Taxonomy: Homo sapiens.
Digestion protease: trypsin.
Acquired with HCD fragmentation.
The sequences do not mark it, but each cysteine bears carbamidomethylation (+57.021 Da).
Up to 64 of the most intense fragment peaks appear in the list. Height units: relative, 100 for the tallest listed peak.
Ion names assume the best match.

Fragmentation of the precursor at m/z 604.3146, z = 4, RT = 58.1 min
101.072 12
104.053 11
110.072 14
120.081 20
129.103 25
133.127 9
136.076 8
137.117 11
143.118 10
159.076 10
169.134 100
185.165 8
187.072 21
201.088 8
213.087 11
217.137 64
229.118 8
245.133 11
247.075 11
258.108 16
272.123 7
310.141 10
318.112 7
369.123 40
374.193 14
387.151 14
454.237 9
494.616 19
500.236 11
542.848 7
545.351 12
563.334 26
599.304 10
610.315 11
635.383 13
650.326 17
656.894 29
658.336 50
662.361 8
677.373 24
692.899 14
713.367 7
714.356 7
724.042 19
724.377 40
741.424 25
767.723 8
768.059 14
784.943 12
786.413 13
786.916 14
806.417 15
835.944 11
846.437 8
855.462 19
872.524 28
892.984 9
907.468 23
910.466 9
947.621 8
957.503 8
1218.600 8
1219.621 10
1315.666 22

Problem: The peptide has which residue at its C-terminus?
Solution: Lysine, K.

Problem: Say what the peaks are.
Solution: 217.137 a2; 658.336 y11²⁺; 724.377 y19³⁺ isotope; 563.334 y4; 129.103 y1-H2O; 677.373 y5; 907.468 y7; 1315.666 y11; 724.042 y19³⁺; 258.108 int(DAA); 806.417 y6; 768.059 y20³⁺ isotope; 387.151 int(DAAE); 786.916 y13²⁺ isotope; 786.413 y13²⁺; 101.072 immonium Q; 104.053 immonium M; 245.133 b2; 835.944 y14²⁺; 310.141 int(PPD); 454.237 y7²⁺; 767.723 y20³⁺; 136.076 immonium Y; 1218.600 y10; 713.367 y12-H2O²⁺; 318.112 int(MDA); 272.123 int(AAE)

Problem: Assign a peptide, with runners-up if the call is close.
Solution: LMDAAELVKQPPDVTENPYRK
Certainty: 0.99
Lower-ranked matches: none

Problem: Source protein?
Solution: CWF19-like protein 1 (CWF19L1, Q69YN2), residues 248 to 268.